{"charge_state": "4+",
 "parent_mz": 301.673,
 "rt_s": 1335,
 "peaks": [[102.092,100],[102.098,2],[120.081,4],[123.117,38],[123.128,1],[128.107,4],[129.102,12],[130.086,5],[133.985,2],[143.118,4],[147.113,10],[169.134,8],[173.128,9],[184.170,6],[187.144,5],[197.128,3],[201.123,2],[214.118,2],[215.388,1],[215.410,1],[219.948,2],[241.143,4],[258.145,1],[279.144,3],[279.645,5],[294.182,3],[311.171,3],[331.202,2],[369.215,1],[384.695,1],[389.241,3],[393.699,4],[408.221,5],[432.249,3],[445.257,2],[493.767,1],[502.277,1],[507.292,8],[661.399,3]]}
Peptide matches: {"SLNDITKREK": "90%"}
PTMs: none; Formula: C50H90N16O18; Theoretical neutral mass: 1202.6619 Da; Intensity explained: 19%; Cleavages seen: 5 of 9; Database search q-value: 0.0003; Protein: ATP synthase peripheral stalk subunit OSCP, mitochondrial (Atp5po, Q9DB20); Location: 91-100; Species: Mus musculus; Residues whose order the peaks leave open: S1-L2, D4-I5, T6-K7, R8-E9
Fragment ions: 147.113 = y1 +K | 432.249 = y3 +RE | 661.399 = y5 +TK | 331.202 = y5++ | 445.257 = y7++ +DI | 502.277 = y8++ +N | 201.123 = b2 +SL | 129.102 = y1-H2O | 130.086 = y1-NH3 | 258.145 = y2-H2O | 493.767 = y8-NH3++ | 173.128 = a2

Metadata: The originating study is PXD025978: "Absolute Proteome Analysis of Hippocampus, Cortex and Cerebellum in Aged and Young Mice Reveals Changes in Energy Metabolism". This one is from Mus musculus. Experimental condition: strain: C57BL/10J; extract: SDS lysate, MED FASP LysC and trypsin digest. Proteolysis was carried out with trypsin. Peptides were fragmented with HCD and the spectra were recorded on Q Exactive HF.